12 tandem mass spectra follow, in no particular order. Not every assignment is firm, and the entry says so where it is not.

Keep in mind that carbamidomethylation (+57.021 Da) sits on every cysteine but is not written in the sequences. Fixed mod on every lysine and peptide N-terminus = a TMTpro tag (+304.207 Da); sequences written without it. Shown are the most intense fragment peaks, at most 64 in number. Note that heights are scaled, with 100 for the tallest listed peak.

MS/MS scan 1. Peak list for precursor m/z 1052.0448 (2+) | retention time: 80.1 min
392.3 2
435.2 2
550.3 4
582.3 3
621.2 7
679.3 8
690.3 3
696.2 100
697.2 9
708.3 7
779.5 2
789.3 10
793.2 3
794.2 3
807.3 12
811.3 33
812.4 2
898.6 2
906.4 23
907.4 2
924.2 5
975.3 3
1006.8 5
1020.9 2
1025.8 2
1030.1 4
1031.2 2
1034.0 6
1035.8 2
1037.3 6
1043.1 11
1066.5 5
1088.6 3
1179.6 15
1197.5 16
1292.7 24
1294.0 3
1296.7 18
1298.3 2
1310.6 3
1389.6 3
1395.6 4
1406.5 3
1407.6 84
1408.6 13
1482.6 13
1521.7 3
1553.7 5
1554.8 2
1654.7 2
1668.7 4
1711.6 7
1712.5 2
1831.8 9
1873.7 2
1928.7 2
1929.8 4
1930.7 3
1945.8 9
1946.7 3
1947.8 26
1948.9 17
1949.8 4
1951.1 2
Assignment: SGTASVVCLLN(+0.98)NFYPR - likely, 80%; SGTASVVCLLNN(+0.98)FYPR - unlikely, 20%
The fragments leave the site open.
Assignments (top candidate):
m/z 392.3: b1
m/z 435.2: y3
m/z 550.3: b3
m/z 582.3: y4
m/z 621.2: b4
m/z 679.3: y5-NH3
m/z 690.3: b5-H2O
m/z 696.2: y5
m/z 697.2: y5 M+1
m/z 708.3: b5
m/z 779.5: a6
m/z 789.3: b6-H2O
m/z 793.2: y6-H2O
m/z 794.2: y6-NH3
m/z 807.3: b6
m/z 811.3: y6
m/z 812.4: y6 M+1
m/z 906.4: b7
m/z 924.2: y7
m/z 1037.3: y8
m/z 1043.1: p-H2O^2+
m/z 1066.5: b8
m/z 1179.6: b9
m/z 1197.5: y9
m/z 1292.7: b10
m/z 1296.7: y10
m/z 1389.6: b11-H2O
m/z 1395.6: y11
m/z 1407.6: b11
m/z 1408.6: b11 M+1
m/z 1482.6: y12
m/z 1521.7: b12
m/z 1553.7: y13
m/z 1554.8: y13 M+1
m/z 1654.7: y14
m/z 1668.7: b13
m/z 1711.6: y15
m/z 1712.5: y15 M+1
m/z 1831.8: b14
m/z 1928.7: b15

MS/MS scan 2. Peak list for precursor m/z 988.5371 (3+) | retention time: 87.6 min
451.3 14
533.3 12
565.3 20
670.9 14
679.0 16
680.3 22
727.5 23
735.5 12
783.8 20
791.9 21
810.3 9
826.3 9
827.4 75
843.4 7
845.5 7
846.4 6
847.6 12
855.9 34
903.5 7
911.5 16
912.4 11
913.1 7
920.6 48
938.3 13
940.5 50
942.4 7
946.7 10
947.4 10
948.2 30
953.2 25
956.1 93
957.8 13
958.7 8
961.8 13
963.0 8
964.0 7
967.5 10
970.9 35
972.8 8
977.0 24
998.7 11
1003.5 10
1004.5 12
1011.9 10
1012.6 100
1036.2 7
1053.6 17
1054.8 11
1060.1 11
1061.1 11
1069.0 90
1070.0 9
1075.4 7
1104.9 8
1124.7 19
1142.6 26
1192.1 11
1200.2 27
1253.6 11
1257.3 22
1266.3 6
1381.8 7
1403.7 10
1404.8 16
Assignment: IDQLEGDH(+15.99)QLIQEALIFDNK - likely, 65%
Assignments:
m/z 451.3: y1
m/z 533.3: b2
m/z 565.3: y2
m/z 679.0: b9^2+
m/z 680.3: y3
m/z 735.5: b10^2+
m/z 791.9: b11^2+
m/z 827.4: y4
m/z 855.9: b12^2+
m/z 903.5: b5
m/z 911.5: b13-H2O^2+
m/z 920.6: b13^2+
m/z 940.5: y5
m/z 956.1: b14^2+
m/z 1003.5: b15-H2O^2+
m/z 1012.6: b15^2+
m/z 1053.6: y6
m/z 1060.1: b16-H2O^2+
m/z 1069.0: b16^2+
m/z 1075.4: b7
m/z 1124.7: y7
m/z 1142.6: b17^2+
m/z 1200.2: b18^2+
m/z 1253.6: y8
m/z 1257.3: b19^2+
m/z 1381.8: y9

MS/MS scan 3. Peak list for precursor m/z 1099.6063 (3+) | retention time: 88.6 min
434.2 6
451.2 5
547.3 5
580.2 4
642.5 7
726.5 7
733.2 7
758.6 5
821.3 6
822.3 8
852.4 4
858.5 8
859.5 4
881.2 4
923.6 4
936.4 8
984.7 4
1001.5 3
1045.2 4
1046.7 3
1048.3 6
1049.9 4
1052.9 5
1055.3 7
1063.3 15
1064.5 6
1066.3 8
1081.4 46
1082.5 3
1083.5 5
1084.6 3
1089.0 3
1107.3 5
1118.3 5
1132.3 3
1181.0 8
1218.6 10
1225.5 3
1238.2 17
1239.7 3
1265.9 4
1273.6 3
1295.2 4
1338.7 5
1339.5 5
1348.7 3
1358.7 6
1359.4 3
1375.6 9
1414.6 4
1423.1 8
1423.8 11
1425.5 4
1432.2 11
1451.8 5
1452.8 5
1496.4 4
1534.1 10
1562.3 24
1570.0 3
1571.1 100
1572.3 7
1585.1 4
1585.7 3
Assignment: ELWQSIYNLEAEKFDLQEK via the M+1 peak - confident, 98%
Assignments:
m/z 451.2: y1
m/z 547.3: b2
m/z 580.2: y2
m/z 733.2: b3
m/z 821.3: y4
m/z 858.5: y9^2+
m/z 936.4: y5
m/z 1083.5: y6
m/z 1084.6: y6 M+1
m/z 1181.0: b14^2+
m/z 1218.6: y15^2+
m/z 1238.2: b15^2+
m/z 1338.7: b8
m/z 1358.7: b17^2+
m/z 1375.6: y17^2+
m/z 1432.2: y18^2+
m/z 1451.8: b9
m/z 1452.8: b9 M+1

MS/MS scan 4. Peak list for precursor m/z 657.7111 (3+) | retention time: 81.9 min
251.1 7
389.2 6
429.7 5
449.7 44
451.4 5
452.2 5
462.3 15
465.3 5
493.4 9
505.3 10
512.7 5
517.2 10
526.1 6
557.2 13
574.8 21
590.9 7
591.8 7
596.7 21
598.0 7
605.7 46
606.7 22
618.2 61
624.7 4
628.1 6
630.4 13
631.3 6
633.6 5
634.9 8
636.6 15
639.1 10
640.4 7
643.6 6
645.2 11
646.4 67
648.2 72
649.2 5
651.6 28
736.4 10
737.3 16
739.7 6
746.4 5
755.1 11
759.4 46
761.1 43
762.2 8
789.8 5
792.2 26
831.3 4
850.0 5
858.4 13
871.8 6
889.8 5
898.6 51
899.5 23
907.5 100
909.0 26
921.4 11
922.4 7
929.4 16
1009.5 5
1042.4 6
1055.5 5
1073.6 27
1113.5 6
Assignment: no peptide assigned

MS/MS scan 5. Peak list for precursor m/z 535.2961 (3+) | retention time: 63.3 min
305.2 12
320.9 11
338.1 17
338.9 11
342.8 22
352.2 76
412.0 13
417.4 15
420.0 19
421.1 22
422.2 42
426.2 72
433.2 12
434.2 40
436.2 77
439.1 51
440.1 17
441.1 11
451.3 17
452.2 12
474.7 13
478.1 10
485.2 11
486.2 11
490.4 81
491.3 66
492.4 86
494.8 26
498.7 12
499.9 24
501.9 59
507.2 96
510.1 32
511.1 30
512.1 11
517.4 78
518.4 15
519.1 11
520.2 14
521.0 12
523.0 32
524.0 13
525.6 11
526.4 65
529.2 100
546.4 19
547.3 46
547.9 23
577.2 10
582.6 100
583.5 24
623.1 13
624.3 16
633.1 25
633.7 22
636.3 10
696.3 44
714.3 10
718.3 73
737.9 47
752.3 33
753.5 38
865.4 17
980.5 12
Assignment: M(+15.99)ALDVEIATYR via the M+2 peak - probable, 90%
Assignments:
m/z 338.1: y2
m/z 421.1: y3-H2O
m/z 426.2: y7^2+ or b5^2+
m/z 439.1: y3
m/z 440.1: y3 M+1
m/z 490.4: b6^2+
m/z 510.1: y4
m/z 523.0: b2
m/z 524.0: b2 M+1
m/z 547.3: b7^2+
m/z 582.6: b8^2+
m/z 623.1: y5
m/z 636.3: b3
m/z 714.3: b10^2+
m/z 752.3: y6

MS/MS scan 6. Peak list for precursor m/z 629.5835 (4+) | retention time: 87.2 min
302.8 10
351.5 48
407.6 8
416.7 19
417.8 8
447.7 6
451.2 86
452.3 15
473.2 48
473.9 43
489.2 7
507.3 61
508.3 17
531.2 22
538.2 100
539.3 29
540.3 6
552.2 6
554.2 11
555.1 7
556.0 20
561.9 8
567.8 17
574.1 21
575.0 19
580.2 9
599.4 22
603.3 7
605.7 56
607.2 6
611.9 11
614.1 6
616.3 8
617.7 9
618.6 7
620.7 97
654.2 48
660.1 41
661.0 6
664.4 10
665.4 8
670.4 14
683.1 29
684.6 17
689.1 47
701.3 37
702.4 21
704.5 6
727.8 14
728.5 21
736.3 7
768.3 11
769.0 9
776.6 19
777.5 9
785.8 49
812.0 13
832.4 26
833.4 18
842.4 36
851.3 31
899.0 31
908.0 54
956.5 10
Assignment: TTPPMLDSDGSFFLYSK via the M+1 peak - confident, 99%
Assignments:
m/z 407.6: y4^2+
m/z 451.2: y1
m/z 452.3: y1 M+1
m/z 489.2: b2-H2O
m/z 507.3: b2
m/z 508.3: b2 M+1
m/z 538.2: y2
m/z 539.3: y2 M+1
m/z 574.1: b8^2+
m/z 660.1: b10^2+
m/z 684.6: y9^2+
m/z 701.3: y3 or b4
m/z 727.8: y10^2+
m/z 768.3: b12-H2O^2+
m/z 785.8: y11^2+
m/z 832.4: b5
m/z 851.3: b13^2+

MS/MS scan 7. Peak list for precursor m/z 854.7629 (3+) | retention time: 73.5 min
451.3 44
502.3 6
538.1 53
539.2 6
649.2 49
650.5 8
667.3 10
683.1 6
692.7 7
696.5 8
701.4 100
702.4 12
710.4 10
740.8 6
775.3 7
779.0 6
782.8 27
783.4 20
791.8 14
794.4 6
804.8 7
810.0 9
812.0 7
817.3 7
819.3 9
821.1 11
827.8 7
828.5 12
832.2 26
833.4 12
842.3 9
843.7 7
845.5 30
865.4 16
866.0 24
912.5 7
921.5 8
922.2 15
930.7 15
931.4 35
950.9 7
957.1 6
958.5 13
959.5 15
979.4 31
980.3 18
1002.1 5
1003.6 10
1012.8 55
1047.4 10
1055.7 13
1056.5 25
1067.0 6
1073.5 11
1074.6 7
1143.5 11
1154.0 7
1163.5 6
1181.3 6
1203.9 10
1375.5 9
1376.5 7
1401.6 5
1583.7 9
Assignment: NTEPVLDSDGSYFMYSK via the M+1 peak - confident, 99%
Assignments:
m/z 451.3: y1
m/z 502.3: b2-H2O
m/z 538.1: y2
m/z 539.2: y2 M+1
m/z 649.2: b3
m/z 667.3: b10^2+
m/z 701.4: y3 or y9^2+
m/z 710.4: b11^2+
m/z 782.8: b12-H2O^2+
m/z 791.8: b12^2+
m/z 828.5: b5-NH3
m/z 832.2: y4
m/z 833.4: y4 M+1
m/z 845.5: b5
m/z 865.4: b13^2+
m/z 931.4: b14^2+
m/z 957.1: y14^2+
m/z 958.5: b6
m/z 979.4: y5
m/z 980.3: y5 M+1
m/z 1003.6: b15-H2O^2+
m/z 1012.8: b15^2+
m/z 1055.7: b16^2+ or b7-H2O
m/z 1073.5: b7
m/z 1074.6: b7 M+1

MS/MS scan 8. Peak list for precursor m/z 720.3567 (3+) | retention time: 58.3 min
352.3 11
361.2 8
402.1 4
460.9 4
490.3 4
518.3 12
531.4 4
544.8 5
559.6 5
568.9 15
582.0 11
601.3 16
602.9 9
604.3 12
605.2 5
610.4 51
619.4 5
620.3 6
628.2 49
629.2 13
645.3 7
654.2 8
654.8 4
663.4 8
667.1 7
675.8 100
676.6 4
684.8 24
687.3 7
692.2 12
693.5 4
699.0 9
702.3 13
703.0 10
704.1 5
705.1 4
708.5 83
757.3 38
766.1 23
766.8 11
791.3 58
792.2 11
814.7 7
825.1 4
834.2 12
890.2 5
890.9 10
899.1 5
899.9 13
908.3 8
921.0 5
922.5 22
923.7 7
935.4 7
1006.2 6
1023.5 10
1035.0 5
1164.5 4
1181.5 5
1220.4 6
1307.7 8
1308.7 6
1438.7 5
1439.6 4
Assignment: ANNVMSGGTTMYPGIADR - confident, 99%
Assignments:
m/z 352.3: b4^2+
m/z 361.2: y3
m/z 490.3: b2
m/z 518.3: b8^2+
m/z 531.4: y5
m/z 568.9: b9^2+
m/z 604.3: b3
m/z 605.2: b3 M+1
m/z 610.4: b10-H2O^2+
m/z 619.4: b10^2+
m/z 628.2: y6
m/z 629.2: y6 M+1
m/z 654.2: y13-H2O^2+
m/z 663.4: y13^2+
m/z 675.8: b11-H2O^2+
m/z 684.8: b11^2+
m/z 757.3: b12-H2O^2+
m/z 766.8: b12^2+
m/z 791.3: y7
m/z 792.2: y7 M+1
m/z 814.7: b13^2+
m/z 834.2: b5 or b14-H2O^2+
m/z 890.9: b15-H2O^2+
m/z 899.9: b15^2+
m/z 922.5: y8
m/z 935.4: b16^2+
m/z 1023.5: y9
m/z 1164.5: y11-NH3
m/z 1181.5: y11

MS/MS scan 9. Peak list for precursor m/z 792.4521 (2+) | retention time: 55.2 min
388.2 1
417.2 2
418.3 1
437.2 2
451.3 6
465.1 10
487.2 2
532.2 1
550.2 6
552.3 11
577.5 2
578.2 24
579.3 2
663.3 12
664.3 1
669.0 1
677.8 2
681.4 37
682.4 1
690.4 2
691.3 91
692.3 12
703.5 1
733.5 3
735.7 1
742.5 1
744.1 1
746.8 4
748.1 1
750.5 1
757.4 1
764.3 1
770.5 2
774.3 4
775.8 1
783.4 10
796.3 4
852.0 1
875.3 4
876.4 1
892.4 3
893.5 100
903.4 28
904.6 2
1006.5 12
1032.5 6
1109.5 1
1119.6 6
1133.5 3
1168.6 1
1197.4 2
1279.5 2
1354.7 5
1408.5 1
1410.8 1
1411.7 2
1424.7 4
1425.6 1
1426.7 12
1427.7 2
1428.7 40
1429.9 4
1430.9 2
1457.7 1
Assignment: CIIPN(+0.98)ETK - possible, 50%; CLIPN(+0.98)ETK - possible, 50%
The I/L forms fit the peaks equally well.
Assignments (top candidate):
m/z 437.2: a1
m/z 451.3: y1
m/z 465.1: b1
m/z 550.2: a2
m/z 552.3: y2
m/z 578.2: b2
m/z 579.3: b2 M+1
m/z 663.3: a3 or y3-H2O
m/z 681.4: y3
m/z 682.4: y3 M+1
m/z 691.3: b3
m/z 692.3: b3 M+1
m/z 770.5: b4-H2O
m/z 783.4: p-H2O^2+
m/z 796.3: y4
m/z 875.3: y5-H2O
m/z 893.5: y5
m/z 903.4: b5
m/z 904.6: b5 M+1
m/z 1006.5: y6
m/z 1032.5: b6
m/z 1119.6: y7
m/z 1133.5: b7

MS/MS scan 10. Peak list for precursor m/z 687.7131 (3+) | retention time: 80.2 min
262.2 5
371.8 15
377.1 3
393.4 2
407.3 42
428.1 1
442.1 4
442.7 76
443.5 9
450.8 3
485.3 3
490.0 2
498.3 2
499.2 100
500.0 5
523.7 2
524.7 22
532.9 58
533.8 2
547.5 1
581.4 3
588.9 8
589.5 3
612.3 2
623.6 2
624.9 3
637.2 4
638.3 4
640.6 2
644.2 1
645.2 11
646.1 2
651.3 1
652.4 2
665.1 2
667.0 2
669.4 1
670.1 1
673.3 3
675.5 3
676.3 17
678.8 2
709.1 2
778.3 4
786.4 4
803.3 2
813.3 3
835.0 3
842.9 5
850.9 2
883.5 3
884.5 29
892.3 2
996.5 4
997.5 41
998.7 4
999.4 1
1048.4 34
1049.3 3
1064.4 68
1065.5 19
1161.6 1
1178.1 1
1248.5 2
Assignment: ILNPAAIP(+15.99)EGQFIDSR - possible, 40%
Assignments:
m/z 262.2: y2
m/z 371.8: b4^2+
m/z 377.1: y3
m/z 407.3: b5^2+
m/z 442.7: b6^2+
m/z 499.2: b7^2+
m/z 523.7: y9-H2O^2+
m/z 532.9: y9^2+
m/z 589.5: y10^2+
m/z 624.9: y11^2+
m/z 637.2: y5
m/z 645.2: b3
m/z 646.1: b3 M+1
m/z 709.1: y13^2+
m/z 786.4: b12^2+
m/z 842.9: b13^2+
m/z 884.5: b6
m/z 997.5: b7
m/z 1064.4: y9
m/z 1065.5: y9 M+1

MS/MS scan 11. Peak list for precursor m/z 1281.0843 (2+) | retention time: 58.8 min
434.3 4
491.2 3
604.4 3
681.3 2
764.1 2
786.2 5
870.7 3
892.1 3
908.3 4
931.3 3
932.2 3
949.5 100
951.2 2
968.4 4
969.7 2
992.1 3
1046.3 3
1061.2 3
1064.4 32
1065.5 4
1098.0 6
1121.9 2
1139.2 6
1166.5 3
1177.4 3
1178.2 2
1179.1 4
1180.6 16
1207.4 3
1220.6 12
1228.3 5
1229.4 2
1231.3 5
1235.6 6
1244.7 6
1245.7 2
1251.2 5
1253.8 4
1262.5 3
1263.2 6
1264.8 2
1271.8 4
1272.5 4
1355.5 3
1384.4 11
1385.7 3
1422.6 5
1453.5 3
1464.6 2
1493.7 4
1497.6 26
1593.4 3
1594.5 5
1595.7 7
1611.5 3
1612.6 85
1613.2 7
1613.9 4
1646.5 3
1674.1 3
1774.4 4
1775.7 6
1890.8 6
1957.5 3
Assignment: EGICGSCAMNIN(+0.98)GGNTLACTR - confident, 99%
Assignments:
m/z 434.3: b1
m/z 491.2: b2
m/z 604.4: b3
m/z 908.3: b6
m/z 931.3: y9-H2O
m/z 932.2: y9-NH3
m/z 949.5: y9
m/z 1046.3: y10-H2O
m/z 1064.4: y10
m/z 1065.5: y10 M+1
m/z 1384.4: b10
m/z 1422.6: y13
m/z 1493.7: y14
m/z 1497.6: b11
m/z 1595.7: b12-NH3
m/z 1612.6: b12

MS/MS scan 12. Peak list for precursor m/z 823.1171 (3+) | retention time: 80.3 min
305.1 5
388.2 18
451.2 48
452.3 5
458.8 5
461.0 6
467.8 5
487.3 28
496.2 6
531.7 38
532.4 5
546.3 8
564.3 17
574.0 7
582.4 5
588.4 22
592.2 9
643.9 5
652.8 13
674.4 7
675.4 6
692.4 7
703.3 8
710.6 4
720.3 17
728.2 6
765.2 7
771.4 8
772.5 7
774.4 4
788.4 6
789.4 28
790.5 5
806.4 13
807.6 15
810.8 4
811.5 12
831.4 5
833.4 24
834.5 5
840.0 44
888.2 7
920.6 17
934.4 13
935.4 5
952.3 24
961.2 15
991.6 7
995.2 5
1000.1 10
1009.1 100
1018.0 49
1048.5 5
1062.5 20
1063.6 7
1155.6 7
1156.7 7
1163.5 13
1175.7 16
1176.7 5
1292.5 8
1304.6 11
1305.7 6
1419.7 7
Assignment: SSIQITGALEDQMN(-17.03)QLK - likely, 70%
Assignments:
m/z 451.2: y1
m/z 452.3: y1 M+1
m/z 531.7: b8^2+
m/z 546.3: y2-H2O
m/z 564.3: y2
m/z 582.4: y7^2+
m/z 588.4: b9^2+
m/z 592.2: b3
m/z 643.9: b10-H2O^2+
m/z 652.8: b10^2+
m/z 674.4: y3-H2O
m/z 692.4: y3
m/z 703.3: y9^2+ or b4-NH3
m/z 720.3: b4
m/z 771.4: y4-H2O
m/z 774.4: b12^2+
m/z 789.4: y4
m/z 790.5: y4 M+1
m/z 833.4: b5
m/z 834.5: b5 M+1
m/z 840.0: b13^2+
m/z 920.6: y5
m/z 934.4: b6
m/z 935.4: b6 M+1
m/z 952.3: b15^2+
m/z 991.6: b7
m/z 995.2: y15^2+
m/z 1000.1: b16-H2O^2+
m/z 1009.1: b16^2+
m/z 1048.5: y6
m/z 1062.5: b8
m/z 1063.6: b8 M+1
m/z 1163.5: y7
m/z 1175.7: b9
m/z 1176.7: b9 M+1
m/z 1292.5: y8
m/z 1304.6: b10
m/z 1305.7: b10 M+1
m/z 1419.7: b11

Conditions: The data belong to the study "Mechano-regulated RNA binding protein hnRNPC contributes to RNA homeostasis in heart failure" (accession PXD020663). The sample originates from Homo sapiens. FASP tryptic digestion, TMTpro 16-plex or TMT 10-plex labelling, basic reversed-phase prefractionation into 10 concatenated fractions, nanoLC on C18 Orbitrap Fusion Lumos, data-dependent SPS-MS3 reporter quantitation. The digest was prepared with trypsin. The instrument in this experiment was Orbitrap Fusion Lumos; ions were fragmented by CID. Fragment m/z values are accurate only to about 0.5.